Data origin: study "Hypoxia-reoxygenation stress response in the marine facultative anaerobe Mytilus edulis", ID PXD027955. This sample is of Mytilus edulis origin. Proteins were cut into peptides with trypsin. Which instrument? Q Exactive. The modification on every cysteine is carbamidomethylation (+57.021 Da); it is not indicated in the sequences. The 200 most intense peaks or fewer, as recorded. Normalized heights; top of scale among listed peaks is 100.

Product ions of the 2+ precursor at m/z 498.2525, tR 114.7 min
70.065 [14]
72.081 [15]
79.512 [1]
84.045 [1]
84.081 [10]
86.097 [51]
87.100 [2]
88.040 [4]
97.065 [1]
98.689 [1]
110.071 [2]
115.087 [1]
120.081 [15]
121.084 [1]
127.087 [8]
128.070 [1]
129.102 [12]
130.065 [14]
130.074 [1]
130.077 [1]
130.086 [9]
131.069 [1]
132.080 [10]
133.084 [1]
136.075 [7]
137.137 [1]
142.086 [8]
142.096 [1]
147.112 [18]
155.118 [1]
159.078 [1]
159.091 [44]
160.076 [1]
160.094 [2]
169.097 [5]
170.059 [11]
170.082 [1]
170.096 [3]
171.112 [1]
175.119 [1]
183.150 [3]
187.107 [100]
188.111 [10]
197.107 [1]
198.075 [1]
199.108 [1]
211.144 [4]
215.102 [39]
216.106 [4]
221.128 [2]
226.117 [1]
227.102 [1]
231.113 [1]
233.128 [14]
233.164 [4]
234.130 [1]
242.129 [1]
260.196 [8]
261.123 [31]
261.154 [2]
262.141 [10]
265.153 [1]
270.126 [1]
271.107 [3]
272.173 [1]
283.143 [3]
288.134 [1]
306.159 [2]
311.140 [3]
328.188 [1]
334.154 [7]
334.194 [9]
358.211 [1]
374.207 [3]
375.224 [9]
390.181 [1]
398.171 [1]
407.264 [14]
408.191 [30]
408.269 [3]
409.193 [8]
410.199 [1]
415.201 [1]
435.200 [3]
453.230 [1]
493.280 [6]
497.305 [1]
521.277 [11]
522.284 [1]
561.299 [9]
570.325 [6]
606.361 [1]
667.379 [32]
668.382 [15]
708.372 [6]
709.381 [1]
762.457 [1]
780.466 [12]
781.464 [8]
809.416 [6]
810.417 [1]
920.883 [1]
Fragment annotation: 147.112: y1 +K; 262.141: y2 +D; 375.224: y3 +L; 561.299: y4 +W; 708.372: y5 +F; 809.416: y6 +T; 288.134: b2 +WT; 435.200: b3 +F; 129.102: y1-H2O; 130.086: y1-NH3; 270.126: b2-H2O; 415.201: int WLD; 84.081: imm(K-NH3); 86.097: imm(L/I); 88.040: imm(D); 120.081: imm(F); 159.091: imm(W); 87.100: imm(L/I) 13C; 121.084: imm(F) 13C; 160.094: imm(W) 13C; 709.381: y5 13C; 810.417: y6 13C
Rank 1: WTFWLDK - 0.99
Monoisotopic mass: 994.4913 Da; Error: -0.8 ppm; Backbone bonds with an ion: 6 of 6; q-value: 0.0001
Probably co-isolated: DVLPYFLK (2+), giving 215.102: b2; 260.196: y2; 328.188: b3; 407.264: y3; 570.325: y4; 667.379: y5; 780.466: y6